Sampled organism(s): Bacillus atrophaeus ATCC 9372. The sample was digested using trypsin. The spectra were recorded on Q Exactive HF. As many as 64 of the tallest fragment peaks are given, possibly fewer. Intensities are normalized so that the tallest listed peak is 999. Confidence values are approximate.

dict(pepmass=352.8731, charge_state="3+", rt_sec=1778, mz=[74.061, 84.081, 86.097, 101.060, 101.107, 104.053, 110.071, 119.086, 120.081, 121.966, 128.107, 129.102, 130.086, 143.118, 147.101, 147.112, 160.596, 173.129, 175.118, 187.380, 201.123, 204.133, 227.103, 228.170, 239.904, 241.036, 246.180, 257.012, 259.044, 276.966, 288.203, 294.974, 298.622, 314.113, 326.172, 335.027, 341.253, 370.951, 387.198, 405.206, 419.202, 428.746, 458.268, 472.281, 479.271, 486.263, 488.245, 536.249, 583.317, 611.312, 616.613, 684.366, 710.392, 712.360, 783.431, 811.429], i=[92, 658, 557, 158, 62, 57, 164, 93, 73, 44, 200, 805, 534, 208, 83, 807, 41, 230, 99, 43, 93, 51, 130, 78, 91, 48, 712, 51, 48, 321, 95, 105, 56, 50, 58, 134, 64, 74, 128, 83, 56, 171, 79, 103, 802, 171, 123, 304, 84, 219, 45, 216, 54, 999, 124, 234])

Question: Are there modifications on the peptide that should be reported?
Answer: None to report.

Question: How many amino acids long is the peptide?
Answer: 9 residues.

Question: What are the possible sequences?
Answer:
1. VTERVPEVK [confident]

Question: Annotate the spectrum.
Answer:
y1²⁺ 74.061
immonium K-NH3 84.081
immonium K 101.107
y1-H2O 129.102
y1-NH3 130.086
y1 147.112
a2 173.129
b2 201.123
y2-H2O 228.170
y2 246.180
internal-VPE 326.172
internal-TER 387.198
y7²⁺ 428.746
a4 458.268
y4 472.281
y8²⁺ 479.271
b4 486.263
a7 783.431
b7 811.429

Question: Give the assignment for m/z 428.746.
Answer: Assignment for m/z 428.746: y7²⁺, i.e. the last 7 residues (ERVPEVK), charge 2+.

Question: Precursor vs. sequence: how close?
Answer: Calc. m/z 352.8731, error 0.0 ppm.

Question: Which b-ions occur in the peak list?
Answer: b2, b4 and b7.

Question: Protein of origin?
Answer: Lipoprotein (BATR1942_05175, A0ABN3Z962), residues 66 to 74.